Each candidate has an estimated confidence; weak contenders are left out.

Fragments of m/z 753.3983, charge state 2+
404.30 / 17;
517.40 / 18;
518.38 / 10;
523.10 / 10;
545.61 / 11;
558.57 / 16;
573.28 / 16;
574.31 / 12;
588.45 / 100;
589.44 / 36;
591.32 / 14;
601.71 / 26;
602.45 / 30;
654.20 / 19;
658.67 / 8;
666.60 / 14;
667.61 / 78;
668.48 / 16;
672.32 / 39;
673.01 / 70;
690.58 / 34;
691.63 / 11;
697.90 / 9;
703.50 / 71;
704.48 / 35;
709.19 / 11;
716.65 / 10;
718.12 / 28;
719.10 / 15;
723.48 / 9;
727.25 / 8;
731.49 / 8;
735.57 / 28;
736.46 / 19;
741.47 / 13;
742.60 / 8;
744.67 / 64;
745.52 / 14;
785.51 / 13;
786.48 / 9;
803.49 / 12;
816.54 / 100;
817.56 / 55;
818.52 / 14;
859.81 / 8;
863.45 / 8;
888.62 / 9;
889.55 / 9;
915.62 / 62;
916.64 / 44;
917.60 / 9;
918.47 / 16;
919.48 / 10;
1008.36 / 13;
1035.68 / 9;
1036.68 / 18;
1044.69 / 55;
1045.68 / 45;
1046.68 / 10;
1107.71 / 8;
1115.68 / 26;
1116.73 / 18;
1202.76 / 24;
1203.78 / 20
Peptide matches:
- ATMSAEVLDALTKR (0.99)
Modified residues: none
Molecular formula: C63H112N18O22S
Error: -6.6 ppm
Measured neutral mass: 1504.782 Da
Stretches of unproven order: T12-R14
Fragment assignments: {"y3+": 404.30, "y4+": 517.40, "y5+": 588.45, "y6+": 703.50, "y7+": 816.54, "y8+": 915.62, "y9+": 1044.69, "y9++": 523.10, "y10+": 1115.68, "y10++": 558.57, "y11+": 1202.76, "y12++": 667.61, "y13++": 718.12, "b6+": 591.32, "b8+": 803.49, "b9+": 918.47, "b6-H2O+": 573.28, "b8-H2O+": 785.51, "precursor-H2O++": 744.67, "y5+ iso1": 589.44, "y6+ iso1": 704.48, "y7+ iso1": 817.56, "y8+ iso1": 916.64, "b9+ iso1": 919.48, "y9+ iso1": 1045.68, "y10+ iso1": 1116.73, "y11+ iso1": 1203.78}

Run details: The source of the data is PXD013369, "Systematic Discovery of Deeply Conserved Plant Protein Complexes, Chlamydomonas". Sample source (organism): Chlamydomonas reinhardtii. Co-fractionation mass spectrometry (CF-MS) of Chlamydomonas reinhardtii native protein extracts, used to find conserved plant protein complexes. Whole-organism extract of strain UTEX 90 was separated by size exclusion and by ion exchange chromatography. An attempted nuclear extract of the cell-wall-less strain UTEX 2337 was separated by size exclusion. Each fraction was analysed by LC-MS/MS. For digestion, trypsin was used. Fragments were measured at unit resolution, so match them within 0.5 m/z.